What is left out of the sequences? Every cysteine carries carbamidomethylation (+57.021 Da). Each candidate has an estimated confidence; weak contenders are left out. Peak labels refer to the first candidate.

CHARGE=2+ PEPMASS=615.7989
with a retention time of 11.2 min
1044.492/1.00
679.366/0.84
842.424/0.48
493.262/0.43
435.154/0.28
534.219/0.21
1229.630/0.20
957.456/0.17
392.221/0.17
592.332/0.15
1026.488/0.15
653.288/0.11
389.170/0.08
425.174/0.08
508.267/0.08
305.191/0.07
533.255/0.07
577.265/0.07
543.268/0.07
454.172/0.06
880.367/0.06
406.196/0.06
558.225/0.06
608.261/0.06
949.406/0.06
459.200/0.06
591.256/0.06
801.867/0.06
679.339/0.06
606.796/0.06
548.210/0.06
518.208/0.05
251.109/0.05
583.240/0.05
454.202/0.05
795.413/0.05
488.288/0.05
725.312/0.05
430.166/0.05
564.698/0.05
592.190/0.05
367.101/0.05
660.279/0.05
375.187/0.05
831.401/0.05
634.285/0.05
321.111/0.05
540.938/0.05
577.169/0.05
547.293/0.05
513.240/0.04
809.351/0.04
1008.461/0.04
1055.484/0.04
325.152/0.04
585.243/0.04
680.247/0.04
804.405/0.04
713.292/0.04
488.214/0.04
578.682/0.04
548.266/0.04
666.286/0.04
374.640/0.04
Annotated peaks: 392.221 y4+; 493.262 y5+ +T; 592.332 y6+ +V; 679.366 y7+ +S; 842.424 y8+ +Y; 957.456 y9+ +D; 1044.492 y10+ +S; 389.170 b4+; 375.187 y4-NH3+; 1026.488 y10-H2O+; 534.219 b5-H2O+; 606.796 precursor-H2O++
Call: SVSDYSVTSSAK (0.99)
PTMs: none; Formula: C51H83N13O22; Precursor mass error: +4.6 ppm; Share of listed intensity explained: 54%; Backbone bonds with an ion: 7 of 11; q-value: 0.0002; Observed mass: 1229.583 Da

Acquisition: Protein cleavage by trypsin. MS/MS acquired on timsTOF Pro.